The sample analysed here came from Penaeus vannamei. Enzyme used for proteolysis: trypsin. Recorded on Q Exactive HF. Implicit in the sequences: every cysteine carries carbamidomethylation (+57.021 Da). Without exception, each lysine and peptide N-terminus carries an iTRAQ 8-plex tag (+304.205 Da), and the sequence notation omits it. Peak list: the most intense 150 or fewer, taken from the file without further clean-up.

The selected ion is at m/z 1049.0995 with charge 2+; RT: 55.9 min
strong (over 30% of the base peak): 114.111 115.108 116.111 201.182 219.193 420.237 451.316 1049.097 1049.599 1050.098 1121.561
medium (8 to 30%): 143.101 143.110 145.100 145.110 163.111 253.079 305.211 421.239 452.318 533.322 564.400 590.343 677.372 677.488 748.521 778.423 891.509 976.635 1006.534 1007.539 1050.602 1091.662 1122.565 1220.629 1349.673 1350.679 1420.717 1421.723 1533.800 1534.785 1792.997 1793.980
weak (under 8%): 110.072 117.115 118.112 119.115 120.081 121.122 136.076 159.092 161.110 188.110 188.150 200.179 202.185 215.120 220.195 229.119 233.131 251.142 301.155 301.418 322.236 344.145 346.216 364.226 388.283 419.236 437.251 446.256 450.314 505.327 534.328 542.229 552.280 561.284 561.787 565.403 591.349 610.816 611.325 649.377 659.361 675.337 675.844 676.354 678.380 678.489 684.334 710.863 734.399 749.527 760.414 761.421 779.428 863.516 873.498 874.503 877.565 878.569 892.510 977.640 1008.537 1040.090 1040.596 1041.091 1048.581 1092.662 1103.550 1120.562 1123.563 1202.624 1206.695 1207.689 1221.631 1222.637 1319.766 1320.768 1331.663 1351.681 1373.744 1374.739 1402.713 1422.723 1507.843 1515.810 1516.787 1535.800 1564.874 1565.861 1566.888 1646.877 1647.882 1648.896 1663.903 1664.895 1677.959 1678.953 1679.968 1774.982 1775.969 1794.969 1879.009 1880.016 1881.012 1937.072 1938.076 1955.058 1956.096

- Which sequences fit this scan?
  {"DLGSTLDDVEALLK": 0.99}

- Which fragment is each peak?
  m/z 451.316: y1 +K
m/z 564.400: y2 +L
m/z 677.488: y3 +L
m/z 748.521: y4 +A
m/z 877.565: y5 +E
m/z 976.635: y6 +V
m/z 1091.662: y7 +D
m/z 1206.695: y8 +D
m/z 1319.766: y9 +L
m/z 1507.843: y11 +ST
m/z 1564.874: y12 +G
m/z 1677.959: y13 +L
m/z 420.237: b1 +D
m/z 533.322: b2 +L
m/z 590.343: b3 +G
m/z 677.372: b4 +S
m/z 778.423: b5 +T
m/z 891.509: b6 +L
m/z 1006.534: b7 +D
m/z 1121.561: b8 +D
m/z 1220.629: b9 +V
m/z 1349.673: b10 +E
m/z 1420.717: b11 +A
m/z 1533.800: b12 +L
m/z 1646.877: b13 +L
m/z 659.361: b4-H2O
m/z 760.414: b5-H2O
m/z 873.498: b6-H2O
m/z 1103.550: b8-H2O
m/z 1202.624: b9-H2O
m/z 1331.663: b10-H2O
m/z 1402.713: b11-H2O
m/z 505.327: a2
m/z 649.377: a4
m/z 863.516: a6
m/z 1040.090: precursor-H2O(2+)
m/z 1049.097: precursor(2+)
m/z 229.119: internal LD
m/z 344.145: internal LDD
m/z 305.211: tag ion
m/z 114.111: reporter
m/z 115.108: reporter
m/z 116.111: reporter
m/z 117.115: reporter
m/z 118.112: reporter
m/z 119.115: reporter
m/z 121.122: reporter
m/z 421.239: b1 isotope
m/z 452.318: y1 isotope
m/z 534.328: b2 isotope
m/z 565.403: y2 isotope
m/z 591.349: b3 isotope
m/z 678.380: b4 isotope
m/z 678.489: y3 isotope
m/z 749.527: y4 isotope
m/z 761.421: b5-H2O isotope
m/z 779.428: b5 isotope
m/z 874.503: b6-H2O isotope
m/z 878.569: y5 isotope
m/z 892.510: b6 isotope
m/z 977.640: y6 isotope
m/z 1007.539: b7 isotope
m/z 1008.537: b7 2nd isotope
m/z 1040.596: precursor-H2O(2+) isotope
m/z 1041.091: precursor-H2O(2+) 2nd isotope
m/z 1049.599: precursor(2+) isotope
m/z 1050.098: precursor(2+) 2nd isotope
m/z 1050.602: precursor(2+) 3rd isotope
m/z 1092.662: y7 isotope
m/z 1122.565: b8 isotope
m/z 1123.563: b8 2nd isotope
m/z 1207.689: y8 isotope
m/z 1221.631: b9 isotope
m/z 1222.637: b9 2nd isotope
m/z 1320.768: y9 isotope
m/z 1350.679: b10 isotope
m/z 1351.681: b10 2nd isotope
m/z 1421.723: b11 isotope
m/z 1422.723: b11 2nd isotope
m/z 1647.882: b13 isotope
m/z 1648.896: b13 2nd isotope
m/z 1678.953: y13 isotope
m/z 1679.968: y13 2nd isotope

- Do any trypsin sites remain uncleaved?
  Count: 0.

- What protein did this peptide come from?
  Putative spectrin beta chain, non-erythrocytic 2 isoform X3 (C7M84_025115, A0A423TZ36), residues 1234 to 1247.

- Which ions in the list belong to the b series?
  b1, b2, b3, b4, b5, b6, b7, b8, b9, b10, b11, b12 and b13.

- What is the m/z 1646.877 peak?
  m/z 1646.877: b13, the first 13 residues (DLGSTLDDVEALL), charge 1+.